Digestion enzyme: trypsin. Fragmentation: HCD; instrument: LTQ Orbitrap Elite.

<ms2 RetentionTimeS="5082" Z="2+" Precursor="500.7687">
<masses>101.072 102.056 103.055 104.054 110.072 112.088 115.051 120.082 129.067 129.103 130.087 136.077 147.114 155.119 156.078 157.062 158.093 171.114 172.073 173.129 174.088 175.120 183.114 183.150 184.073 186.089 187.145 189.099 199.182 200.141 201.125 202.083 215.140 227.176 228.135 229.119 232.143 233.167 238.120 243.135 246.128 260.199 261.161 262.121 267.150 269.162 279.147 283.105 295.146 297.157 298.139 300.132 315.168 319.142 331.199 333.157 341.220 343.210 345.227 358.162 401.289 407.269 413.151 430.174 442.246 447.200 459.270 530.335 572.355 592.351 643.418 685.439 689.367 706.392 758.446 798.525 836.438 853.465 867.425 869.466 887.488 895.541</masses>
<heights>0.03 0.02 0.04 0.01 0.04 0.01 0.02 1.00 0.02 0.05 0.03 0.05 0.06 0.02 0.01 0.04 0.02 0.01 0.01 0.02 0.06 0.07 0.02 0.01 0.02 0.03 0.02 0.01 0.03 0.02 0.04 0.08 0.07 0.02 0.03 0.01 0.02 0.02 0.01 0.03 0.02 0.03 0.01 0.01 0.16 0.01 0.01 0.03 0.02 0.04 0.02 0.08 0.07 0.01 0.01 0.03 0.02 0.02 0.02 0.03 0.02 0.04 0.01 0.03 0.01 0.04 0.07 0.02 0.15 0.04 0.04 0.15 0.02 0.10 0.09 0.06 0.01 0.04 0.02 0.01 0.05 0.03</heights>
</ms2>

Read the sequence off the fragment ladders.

The precursor m/z of 500.7687 at charge 2+ translates to a neutral mass of 999.523 Da.

y ladder as read from the C-terminus, with water plus a proton (19.018) as the base:
y1 147.114: +128.096 = K
y2 260.199: +113.085 = L/I
y3 407.269: +147.070 = F
y5 592.351: +185.082 = a gap that fits A + N, or G + Q (order open)
y6 706.392: +114.041 = N
y7 853.465: +147.073 = F
Remaining mass between the last y ion and MH+: 147.07 = F

That gives FFN[185.082]FLK; these steps do not settle the rest. Each L may be isoleucine.

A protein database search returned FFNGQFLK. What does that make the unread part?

185.082: GQ, 185.080 by calculation
Whole peptide: calculated 999.518 Da, measured 999.523.

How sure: 0.99
Interpreted peaks: {"101.07": "Imm-Q", "120.08": "Imm-F", "129.10": "y1-H2O", "130.09": "y1-NH3", "147.11": "y1", "158.09": "GQ-CO internal", "172.07": "NG internal", "186.09": "GQ internal", "233.17": "FL-CO internal", "260.20": "y2", "261.16": "FL internal", "262.12": "FN internal", "267.15": "a2", "295.15": "b2", "300.13": "NGQ internal", "319.14": "FNG internal", "333.16": "GQF internal", "407.27": "y3", "447.20": "FNGQ internal", "592.35": "y5", "689.37": "y6-NH3", "706.39": "y6", "836.44": "y7-NH3", "853.47": "y7"}
Another precursor seems to contribute: NSLLLNIGR [z=2] - y1 175.12, b2 202.08, y2 232.14, b3 315.17, y3 345.23, y4 459.27, y5 572.36, y6 685.44, y7 798.53